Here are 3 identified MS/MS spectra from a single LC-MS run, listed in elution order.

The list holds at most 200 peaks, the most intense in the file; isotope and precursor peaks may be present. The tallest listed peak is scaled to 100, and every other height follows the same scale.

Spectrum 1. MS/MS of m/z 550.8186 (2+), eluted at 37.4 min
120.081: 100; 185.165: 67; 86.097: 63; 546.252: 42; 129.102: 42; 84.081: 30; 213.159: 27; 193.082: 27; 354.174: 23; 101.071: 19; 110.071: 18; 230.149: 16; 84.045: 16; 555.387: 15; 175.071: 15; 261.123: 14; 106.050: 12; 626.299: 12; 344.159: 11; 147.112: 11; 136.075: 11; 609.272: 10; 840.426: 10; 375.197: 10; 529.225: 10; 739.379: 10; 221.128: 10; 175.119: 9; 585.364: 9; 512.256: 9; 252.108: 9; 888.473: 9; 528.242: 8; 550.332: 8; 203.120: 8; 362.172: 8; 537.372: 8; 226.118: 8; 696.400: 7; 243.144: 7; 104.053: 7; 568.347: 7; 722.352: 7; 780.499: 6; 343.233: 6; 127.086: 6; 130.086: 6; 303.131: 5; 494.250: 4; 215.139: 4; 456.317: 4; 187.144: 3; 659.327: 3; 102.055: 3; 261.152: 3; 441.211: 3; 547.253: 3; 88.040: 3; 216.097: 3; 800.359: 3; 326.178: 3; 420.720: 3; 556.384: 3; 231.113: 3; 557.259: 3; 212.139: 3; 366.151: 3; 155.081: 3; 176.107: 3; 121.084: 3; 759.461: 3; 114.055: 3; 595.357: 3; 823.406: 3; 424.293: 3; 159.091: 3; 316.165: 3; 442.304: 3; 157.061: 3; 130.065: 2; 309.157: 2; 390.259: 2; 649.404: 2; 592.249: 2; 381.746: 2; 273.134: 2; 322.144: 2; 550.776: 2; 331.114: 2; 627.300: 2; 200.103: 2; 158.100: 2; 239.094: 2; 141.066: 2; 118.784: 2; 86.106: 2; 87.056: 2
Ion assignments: 106.05 (y1) | 193.08 (y2) | 546.25 (y6) | 659.33 (y7) | 888.47 (y9) | 213.16 (b2) | 442.30 (b4) | 555.39 (b5) | 780.50 (b8) | 88.04 (y1-H2O) | 175.07 (y2-H2O) | 303.13 (y3-H2O) | 528.24 (y6-H2O) | 529.23 (y6-NH3) | 424.29 (b4-H2O) | 537.37 (b5-H2O) | 381.75 (b8-H2O++) | 185.17 (a2) | 226.12 (int(PGA)) | 343.23 (int(LTK)) | 344.16 (int(GAQS)) | 354.17 (int(PGAQ)) | 441.21 (int(PGAQS)) | 456.32 (int(LTKI)) | 84.05 (imm(Q-NH3)) | 84.08 (imm(K-NH3)) | 86.10 (imm(L/I)) | 101.07 (imm(Q)) | 547.25 (y6 M+1)
Possible identities:
1. VLTKIPGAQSS	99%
Mods: none | Mass error: -1.0 ppm | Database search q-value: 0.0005 | Organism: Dreissena polymorpha | Neutral mass: 1099.623 Da

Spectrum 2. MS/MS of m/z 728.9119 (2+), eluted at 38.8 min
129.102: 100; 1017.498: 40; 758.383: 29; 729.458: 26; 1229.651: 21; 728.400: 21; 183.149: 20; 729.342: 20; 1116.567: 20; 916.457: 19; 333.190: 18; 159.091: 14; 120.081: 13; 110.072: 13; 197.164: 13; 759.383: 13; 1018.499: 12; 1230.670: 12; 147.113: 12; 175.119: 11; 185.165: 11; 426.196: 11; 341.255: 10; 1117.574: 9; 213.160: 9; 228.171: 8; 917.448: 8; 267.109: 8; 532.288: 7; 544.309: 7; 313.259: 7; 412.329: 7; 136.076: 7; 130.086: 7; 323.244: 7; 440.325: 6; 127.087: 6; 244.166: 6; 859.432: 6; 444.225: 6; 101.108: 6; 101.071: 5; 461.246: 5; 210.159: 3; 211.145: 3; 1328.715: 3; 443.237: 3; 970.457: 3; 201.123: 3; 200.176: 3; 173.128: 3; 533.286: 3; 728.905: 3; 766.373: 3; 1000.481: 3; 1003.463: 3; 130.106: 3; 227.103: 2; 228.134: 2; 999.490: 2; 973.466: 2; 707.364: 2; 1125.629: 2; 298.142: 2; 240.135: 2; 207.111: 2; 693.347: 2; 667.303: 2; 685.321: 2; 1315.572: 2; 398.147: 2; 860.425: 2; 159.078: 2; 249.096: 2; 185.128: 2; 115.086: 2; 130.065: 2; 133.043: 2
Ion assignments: 147.11 (y1) | 333.19 (y2) | 461.25 (y3) | 532.29 (y4) | 758.38 (y6) | 859.43 (y7) | 916.46 (y8) | 1017.50 (y9) | 1116.57 (y10) | 1229.65 (y11) | 1328.72 (y12) | 228.17 (b2) | 341.26 (b3) | 440.33 (b4) | 129.10 (y1-H2O) | 130.09 (y1-NH3) | 443.24 (y3-H2O) | 444.23 (y3-NH3) | 999.49 (y9-H2O) | 1000.48 (y9-NH3) | 210.16 (b2-H2O) | 211.15 (b2-NH3) | 323.24 (b3-H2O) | 101.11 (a1) | 200.18 (a2) | 313.26 (a3) | 412.33 (a4) | 173.13 (int(VT-CO)) | 185.17 (int(VI-CO)) | 201.12 (int(VT)) | 213.16 (int(VI)) | 227.10 (int(PE)) | 426.20 (int(PEAQ)) | 101.07 (imm(Q)) | 159.09 (imm(W)) | 130.11 (y1-H2O M+1) | 533.29 (y4 M+1) | 759.38 (y6 M+1) | 1018.50 (y9 M+1) | 1117.57 (y10 M+1)
Possible identities:
1. KVIVTGTPEAQWK	99%
Mods: none | Mass error: +0.5 ppm | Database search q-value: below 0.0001 | Organism: Dreissena polymorpha | Neutral mass: 1455.809 Da

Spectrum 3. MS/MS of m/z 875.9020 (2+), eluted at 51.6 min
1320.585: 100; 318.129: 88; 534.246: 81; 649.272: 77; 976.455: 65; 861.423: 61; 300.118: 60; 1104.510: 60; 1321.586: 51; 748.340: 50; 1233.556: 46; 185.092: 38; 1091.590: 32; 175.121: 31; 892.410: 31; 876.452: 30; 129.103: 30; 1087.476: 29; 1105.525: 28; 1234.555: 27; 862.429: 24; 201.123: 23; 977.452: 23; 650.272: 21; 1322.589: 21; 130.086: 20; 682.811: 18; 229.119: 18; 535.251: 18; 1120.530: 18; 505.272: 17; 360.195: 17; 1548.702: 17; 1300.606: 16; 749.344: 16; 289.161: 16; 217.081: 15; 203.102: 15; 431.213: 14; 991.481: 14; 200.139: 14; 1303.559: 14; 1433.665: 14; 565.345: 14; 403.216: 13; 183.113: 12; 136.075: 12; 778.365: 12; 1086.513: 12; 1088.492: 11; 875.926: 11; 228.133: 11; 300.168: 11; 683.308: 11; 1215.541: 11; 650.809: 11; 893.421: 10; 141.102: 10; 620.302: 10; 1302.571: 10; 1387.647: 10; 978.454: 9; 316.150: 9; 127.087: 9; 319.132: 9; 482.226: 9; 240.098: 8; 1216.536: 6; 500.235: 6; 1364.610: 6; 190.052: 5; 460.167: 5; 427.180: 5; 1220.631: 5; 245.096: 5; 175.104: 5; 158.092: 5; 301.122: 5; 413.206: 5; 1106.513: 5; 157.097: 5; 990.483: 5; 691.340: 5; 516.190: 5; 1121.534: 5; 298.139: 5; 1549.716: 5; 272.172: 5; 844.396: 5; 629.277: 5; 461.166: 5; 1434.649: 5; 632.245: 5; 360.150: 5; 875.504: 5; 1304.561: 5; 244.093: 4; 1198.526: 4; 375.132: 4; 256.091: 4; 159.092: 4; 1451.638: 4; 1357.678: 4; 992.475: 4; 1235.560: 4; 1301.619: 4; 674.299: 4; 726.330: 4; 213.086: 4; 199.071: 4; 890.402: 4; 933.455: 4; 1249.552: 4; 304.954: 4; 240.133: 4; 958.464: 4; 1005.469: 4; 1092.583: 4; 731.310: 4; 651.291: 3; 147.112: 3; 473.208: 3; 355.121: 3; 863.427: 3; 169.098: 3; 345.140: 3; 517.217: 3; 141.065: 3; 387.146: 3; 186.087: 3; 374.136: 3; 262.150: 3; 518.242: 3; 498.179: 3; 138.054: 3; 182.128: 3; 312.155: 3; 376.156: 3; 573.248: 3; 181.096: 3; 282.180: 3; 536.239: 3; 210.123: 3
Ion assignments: 175.12 (y1) | 262.15 (y2) | 505.27 (y5) | 620.30 (y6) | 691.34 (y7) | 778.37 (y8) | 892.41 (y9) | 991.48 (y10) | 1120.53 (y11) | 1364.61 (y13) | 682.81 (y13++) | 1451.64 (y14) | 726.33 (y14++) | 300.17 (b2) | 158.09 (y1-NH3) | 674.30 (y7-NH3) | 1249.55 (y12-H2O) | 1300.61 (y13-CH4SO) | 650.81 (y13-CH4SO++) | 1387.65 (y14-CH4SO) | 272.17 (a2) | 159.09 (imm(W)) | 683.31 (y13++ M+1) | 893.42 (y9 M+1) | 992.48 (y10 M+1) | 1121.53 (y11 M+1) | 1301.62 (y13-CH4SO M+1)
Possible identities:
1. LWSPM[+15.9949]EVNSADAATSR	90%
Mods: oxidation on M5 | Mass error: -5.6 ppm | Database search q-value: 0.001 | Organism: Dreissena polymorpha | Neutral mass: 1749.789 Da

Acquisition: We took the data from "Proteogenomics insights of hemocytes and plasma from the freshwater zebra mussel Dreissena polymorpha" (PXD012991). The sample was taken from Dreissena polymorpha. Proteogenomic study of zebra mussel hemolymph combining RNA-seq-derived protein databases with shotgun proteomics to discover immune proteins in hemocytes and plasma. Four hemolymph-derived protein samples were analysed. Proteins run briefly into SDS-PAGE, excised as a single band, trypsin digested; peptides analysed by LC-MS/MS on a Q Exactive HF. The protein sample was treated with trypsin for digestion.